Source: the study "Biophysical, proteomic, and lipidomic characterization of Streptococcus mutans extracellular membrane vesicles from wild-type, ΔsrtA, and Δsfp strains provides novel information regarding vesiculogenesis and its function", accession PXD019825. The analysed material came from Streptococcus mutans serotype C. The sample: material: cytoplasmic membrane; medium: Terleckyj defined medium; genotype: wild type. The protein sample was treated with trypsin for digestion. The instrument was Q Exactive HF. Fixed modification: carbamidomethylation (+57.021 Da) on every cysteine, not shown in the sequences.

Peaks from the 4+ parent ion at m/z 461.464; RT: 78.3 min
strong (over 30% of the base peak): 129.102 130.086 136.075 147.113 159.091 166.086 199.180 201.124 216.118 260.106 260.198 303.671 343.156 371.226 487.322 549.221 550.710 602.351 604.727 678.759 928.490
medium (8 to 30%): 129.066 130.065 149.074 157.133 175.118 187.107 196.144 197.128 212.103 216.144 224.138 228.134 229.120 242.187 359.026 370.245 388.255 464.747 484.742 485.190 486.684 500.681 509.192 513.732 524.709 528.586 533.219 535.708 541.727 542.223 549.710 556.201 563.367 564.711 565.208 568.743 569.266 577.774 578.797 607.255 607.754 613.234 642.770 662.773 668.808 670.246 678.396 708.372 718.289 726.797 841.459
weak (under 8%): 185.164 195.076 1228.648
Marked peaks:
mz,ion
147.113,y1
228.134,b2
343.156,b3
129.102,y1-H2O
130.086,y1-NH3
577.774,y9-H2O++
136.075,imm(Y)
Possible sequences:
  QVDEQAYM(ox)EDLRAMK - tentative, 50%
  QVDEQAYMEDLRAM(ox)K - doubtful, 10%
The peaks do not settle the modification site.
Likely co-fragmented peptide: LLDISYDKFIR, charge 3, m/z 461.59; its peaks: y1 175.118, y4 563.367, y5 678.396, y6 841.459, y7 928.490